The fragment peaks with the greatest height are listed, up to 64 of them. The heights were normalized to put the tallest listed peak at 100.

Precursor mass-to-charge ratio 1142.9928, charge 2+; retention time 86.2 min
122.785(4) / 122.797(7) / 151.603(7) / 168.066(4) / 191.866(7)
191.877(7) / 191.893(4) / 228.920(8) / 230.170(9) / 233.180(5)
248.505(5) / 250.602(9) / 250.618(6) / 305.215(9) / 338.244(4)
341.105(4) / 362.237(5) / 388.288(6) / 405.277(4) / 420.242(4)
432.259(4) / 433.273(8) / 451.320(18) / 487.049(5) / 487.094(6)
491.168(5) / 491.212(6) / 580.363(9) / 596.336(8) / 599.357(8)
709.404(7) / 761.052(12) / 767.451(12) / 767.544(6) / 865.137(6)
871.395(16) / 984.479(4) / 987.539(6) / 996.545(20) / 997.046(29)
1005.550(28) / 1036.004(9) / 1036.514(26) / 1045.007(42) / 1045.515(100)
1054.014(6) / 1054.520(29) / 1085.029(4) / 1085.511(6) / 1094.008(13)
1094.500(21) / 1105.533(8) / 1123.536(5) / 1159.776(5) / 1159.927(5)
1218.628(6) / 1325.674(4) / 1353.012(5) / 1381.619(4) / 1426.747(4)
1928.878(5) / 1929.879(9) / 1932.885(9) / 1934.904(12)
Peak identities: 1036.514 -> y6-H3PO4 | 451.320 -> y1 | 871.395 -> b5 | 580.363 -> y2 | 305.215 -> tag ion | 433.273 -> b2 | 596.336 -> b3 | 709.404 -> y3 | 362.237 -> b1 | 984.479 -> b6 | 405.277 -> a2
Proposed peptide: (+304.21)-GAYC(+57.02)DLS(+79.97)S(+79.97)EEEEK(+304.21) [very high, 99%]
Modified residues: a TMTpro tag on the N-terminus, carbamidomethylation on C4, phosphorylation on S7, phosphorylation on S8 and a TMTpro tag on K13; Molecular formula: C77[13C]14H145N17[15N]4O40P2S; Calculated monoisotopic mass: 2283.9505 Da; Precursor error: +9.0 ppm; Explained intensity: 17%; Bond coverage: 8 of 12; Measured neutral mass: 2283.971 Da

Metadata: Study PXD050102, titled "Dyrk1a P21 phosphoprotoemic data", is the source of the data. Sample from Mus musculus. Sample details: material: whole brain; time: postnatal day 21; extract: phosphopeptide immunoaffinity enrichment. Proteolysis: trypsin. Spectra were recorded on Orbitrap Fusion using HCD fragmentation.